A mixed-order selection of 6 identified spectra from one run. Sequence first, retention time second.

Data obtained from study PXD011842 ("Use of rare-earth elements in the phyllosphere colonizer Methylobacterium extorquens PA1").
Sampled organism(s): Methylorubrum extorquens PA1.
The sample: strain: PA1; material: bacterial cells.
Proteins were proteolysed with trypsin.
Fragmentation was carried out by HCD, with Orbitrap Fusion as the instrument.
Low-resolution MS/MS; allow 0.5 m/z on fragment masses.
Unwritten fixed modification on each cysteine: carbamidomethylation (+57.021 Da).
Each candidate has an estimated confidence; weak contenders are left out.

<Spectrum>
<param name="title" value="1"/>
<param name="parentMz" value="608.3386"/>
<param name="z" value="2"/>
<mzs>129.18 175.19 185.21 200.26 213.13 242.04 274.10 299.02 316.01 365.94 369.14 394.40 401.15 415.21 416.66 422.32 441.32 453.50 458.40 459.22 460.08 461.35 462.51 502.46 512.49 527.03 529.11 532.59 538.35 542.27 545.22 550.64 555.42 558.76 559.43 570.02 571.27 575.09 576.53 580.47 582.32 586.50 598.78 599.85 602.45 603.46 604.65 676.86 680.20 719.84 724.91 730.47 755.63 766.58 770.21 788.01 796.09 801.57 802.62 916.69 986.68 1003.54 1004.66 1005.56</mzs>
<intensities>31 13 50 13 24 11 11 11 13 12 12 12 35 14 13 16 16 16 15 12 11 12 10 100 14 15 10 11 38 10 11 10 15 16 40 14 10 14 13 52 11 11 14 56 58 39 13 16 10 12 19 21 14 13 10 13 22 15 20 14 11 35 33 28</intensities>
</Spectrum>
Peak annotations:
m/z 175.19: y1 +R
m/z 545.22: y4 +EIQ
m/z 602.45: y5 +G
m/z 730.47: y6 +K
m/z 365.94: y6(2+)
m/z 801.57: y7 +A
m/z 916.69: y8 +D
m/z 1003.54: y9 +S
m/z 502.46: y9(2+)
m/z 213.13: b2 +VL
m/z 415.21: b4 +SD
m/z 185.21: a2
m/z 401.15: y7(2+) or b8(2+)
Leading candidate: VLSDAKGEIQR
Probability correct: 0.99
Other contenders: none
RT (min): 18.9

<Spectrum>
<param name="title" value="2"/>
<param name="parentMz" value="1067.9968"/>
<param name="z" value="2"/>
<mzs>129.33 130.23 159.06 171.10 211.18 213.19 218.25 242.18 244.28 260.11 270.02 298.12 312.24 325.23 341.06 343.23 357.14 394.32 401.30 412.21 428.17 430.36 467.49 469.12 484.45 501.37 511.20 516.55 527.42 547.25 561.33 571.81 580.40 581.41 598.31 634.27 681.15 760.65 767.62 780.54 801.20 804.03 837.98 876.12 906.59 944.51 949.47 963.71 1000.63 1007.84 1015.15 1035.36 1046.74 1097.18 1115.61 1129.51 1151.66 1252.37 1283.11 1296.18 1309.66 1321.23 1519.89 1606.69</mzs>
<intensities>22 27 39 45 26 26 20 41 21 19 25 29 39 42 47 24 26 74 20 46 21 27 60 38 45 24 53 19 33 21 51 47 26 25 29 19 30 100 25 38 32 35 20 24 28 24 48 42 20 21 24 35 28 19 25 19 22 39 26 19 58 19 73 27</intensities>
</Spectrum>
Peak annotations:
m/z 561.33: y5
m/z 1151.66: y9
m/z 1252.37: y10 +T
m/z 1309.66: y11 +G
m/z 1519.89: y13 +PL
m/z 760.65: y13(2+)
m/z 1606.69: y14 +S
m/z 804.03: y14(2+)
m/z 171.10: b2 +VA
m/z 242.18: b3 +A
m/z 343.23: b4 +T
m/z 325.23: b4-H2O
m/z 511.20: b5-H2O
m/z 598.31: b6-H2O
m/z 501.37: a5
m/z 159.06: immonium W
Leading candidate: VAATWSPLGTDCEWGEVTR
Probability correct: 0.99
Other contenders: none
RT (min): 79.4

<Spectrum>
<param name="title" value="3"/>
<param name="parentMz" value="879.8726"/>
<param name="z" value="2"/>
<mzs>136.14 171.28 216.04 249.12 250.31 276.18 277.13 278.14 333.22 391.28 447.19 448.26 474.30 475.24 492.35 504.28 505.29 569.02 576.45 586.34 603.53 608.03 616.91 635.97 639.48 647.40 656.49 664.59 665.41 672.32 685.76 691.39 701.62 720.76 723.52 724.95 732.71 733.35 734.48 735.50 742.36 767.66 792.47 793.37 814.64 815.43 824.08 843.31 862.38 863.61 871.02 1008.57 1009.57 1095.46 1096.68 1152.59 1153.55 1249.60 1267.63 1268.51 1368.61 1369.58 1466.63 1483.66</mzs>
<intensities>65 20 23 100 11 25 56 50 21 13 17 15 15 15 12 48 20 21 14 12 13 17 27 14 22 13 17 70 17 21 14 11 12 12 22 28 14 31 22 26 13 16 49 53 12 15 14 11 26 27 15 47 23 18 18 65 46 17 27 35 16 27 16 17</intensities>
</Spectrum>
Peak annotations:
m/z 276.18: y2 +TR
m/z 333.22: y3 +G
m/z 447.19: y4 +N
m/z 504.28: y5 +G
m/z 735.50: y7 +AC
m/z 792.47: y8 +G
m/z 1008.57: y10 +ES
m/z 1152.59: y12 +GS
m/z 1267.63: y13 +D
m/z 1368.61: y14 +T
m/z 277.13: b2 +IY
m/z 391.28: b3 +N
m/z 492.35: b4 +T
m/z 1483.66: b15
m/z 1249.60: y13-H2O
m/z 474.30: b4-H2O
m/z 475.24: b4-NH3
m/z 733.35: b7-H2O
m/z 863.61: b8-NH3
m/z 1466.63: b15-NH3
m/z 249.12: a2
m/z 723.52: a7
m/z 647.40: b6-NH3 or y6-NH3
m/z 664.59: y6 or b6
m/z 862.38: b8-H2O or y9-NH3
m/z 1095.46: y11 or b11
m/z 871.02: parent-H2O(2+)
m/z 136.14: immonium Y
m/z 505.29: y5 M+1
m/z 1009.57: y10 M+1
m/z 1153.55: y12 M+1
Leading candidate: IYNTDGSESGACGNGTR
Probability correct: 0.99
Other contenders: none
RT (min): 20.1

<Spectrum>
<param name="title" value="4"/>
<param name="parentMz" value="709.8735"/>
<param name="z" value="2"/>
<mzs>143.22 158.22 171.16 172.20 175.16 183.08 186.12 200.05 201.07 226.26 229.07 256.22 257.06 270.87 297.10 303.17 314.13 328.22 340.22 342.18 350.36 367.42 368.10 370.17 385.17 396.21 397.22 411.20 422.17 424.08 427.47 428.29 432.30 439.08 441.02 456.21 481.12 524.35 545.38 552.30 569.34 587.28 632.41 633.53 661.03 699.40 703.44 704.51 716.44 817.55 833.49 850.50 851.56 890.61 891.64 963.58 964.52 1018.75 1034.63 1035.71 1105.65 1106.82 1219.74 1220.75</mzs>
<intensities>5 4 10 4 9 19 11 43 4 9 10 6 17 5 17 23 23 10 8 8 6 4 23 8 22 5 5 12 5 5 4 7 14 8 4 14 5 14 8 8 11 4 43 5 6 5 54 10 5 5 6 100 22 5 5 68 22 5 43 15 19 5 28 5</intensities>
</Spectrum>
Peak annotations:
m/z 175.16: y1 +R
m/z 303.17: y2 +Q
m/z 432.30: y3 +E
m/z 545.38: y4 +I
m/z 632.41: y5 +S
m/z 703.44: y6 +A
m/z 850.50: y7 +F
m/z 963.58: y8 +L
m/z 1034.63: y9 +A
m/z 1105.65: y10 +A
m/z 1219.74: y11 +N
m/z 200.05: b2 +AQ
m/z 314.13: b3 +N
m/z 385.17: b4 +A
m/z 456.21: b5 +A
m/z 569.34: b6 +L
m/z 716.44: b7 +F
m/z 158.22: y1-NH3
m/z 833.49: y7-NH3
m/z 183.08: b2-NH3
m/z 297.10: b3-NH3
m/z 368.10: b4-NH3
m/z 552.30: b6-NH3
m/z 699.40: b7-NH3
m/z 428.29: a5
m/z 633.53: y5 M+1
m/z 704.51: y6 M+1
m/z 851.56: y7 M+1
m/z 964.52: y8 M+1
m/z 1035.71: y9 M+1
m/z 1106.82: y10 M+1
m/z 1220.75: y11 M+1
Leading candidate: AQNAALFASIEQR
Probability correct: 0.99
Other contenders: none
RT (min): 56.8

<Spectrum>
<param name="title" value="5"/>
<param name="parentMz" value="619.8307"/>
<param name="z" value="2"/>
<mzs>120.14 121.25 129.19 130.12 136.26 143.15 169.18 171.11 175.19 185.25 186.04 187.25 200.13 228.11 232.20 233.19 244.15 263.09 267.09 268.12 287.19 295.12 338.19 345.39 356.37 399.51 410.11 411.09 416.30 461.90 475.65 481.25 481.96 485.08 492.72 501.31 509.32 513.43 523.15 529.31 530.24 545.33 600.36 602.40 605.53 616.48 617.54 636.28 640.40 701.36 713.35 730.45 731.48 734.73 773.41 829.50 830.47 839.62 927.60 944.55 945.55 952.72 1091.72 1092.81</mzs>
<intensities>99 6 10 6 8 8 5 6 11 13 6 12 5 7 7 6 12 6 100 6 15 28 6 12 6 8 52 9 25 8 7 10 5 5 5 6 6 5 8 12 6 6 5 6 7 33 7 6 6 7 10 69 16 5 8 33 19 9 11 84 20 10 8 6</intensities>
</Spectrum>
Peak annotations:
m/z 175.19: y1 +R
m/z 345.39: y3 +GL
m/z 416.30: y4 +A
m/z 529.31: y5 +L
m/z 616.48: y6 +S
m/z 730.45: y7 +N
m/z 829.50: y8 +V
m/z 944.55: y9 +D
m/z 1091.72: y10 +F
m/z 295.12: b2 +FF
m/z 410.11: b3 +D
m/z 509.32: b4 +V
m/z 713.35: y7-NH3
m/z 927.60: y9-NH3
m/z 267.09: a2
m/z 481.25: a4
m/z 411.09: b3 M+1
m/z 617.54: y6 M+1
m/z 731.48: y7 M+1
m/z 830.47: y8 M+1
m/z 945.55: y9 M+1
m/z 1092.81: y10 M+1
Leading candidate: FFDVNSLAGLR
Probability correct: 0.99
Other contenders: none
RT (min): 80.4

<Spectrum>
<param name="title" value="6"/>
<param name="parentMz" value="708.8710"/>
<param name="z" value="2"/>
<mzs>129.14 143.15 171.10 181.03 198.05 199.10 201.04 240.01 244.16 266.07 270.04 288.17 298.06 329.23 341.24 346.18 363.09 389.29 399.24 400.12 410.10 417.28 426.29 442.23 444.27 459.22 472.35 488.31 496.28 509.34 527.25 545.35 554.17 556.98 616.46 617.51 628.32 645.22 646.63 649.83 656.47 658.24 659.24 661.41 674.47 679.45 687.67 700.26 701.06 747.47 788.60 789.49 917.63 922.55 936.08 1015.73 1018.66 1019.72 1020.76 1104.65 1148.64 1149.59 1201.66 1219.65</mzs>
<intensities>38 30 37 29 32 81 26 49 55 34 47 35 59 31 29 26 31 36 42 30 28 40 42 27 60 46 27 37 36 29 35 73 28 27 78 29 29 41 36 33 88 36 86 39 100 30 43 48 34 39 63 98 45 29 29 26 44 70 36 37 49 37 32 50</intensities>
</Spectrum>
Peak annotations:
m/z 389.29: y3 +LTR
m/z 488.31: y4 +V
m/z 545.35: y5 +G
m/z 616.46: y6 +A
m/z 687.67: y7 +A
m/z 788.60: y8 +T
m/z 917.63: y9 +E
m/z 1018.66: y10 +T
m/z 199.10: b2 +TP
m/z 270.04: b3 +A
m/z 399.24: b4 +E
m/z 181.03: b2-H2O
m/z 171.10: a2
m/z 472.35: a5
m/z 700.26: parent-H2O(2+)
m/z 617.51: y6 M+1
Leading candidate: TPAETETAAGVLTR
Probability correct: 0.99
Other contenders: none
RT (min): 41.6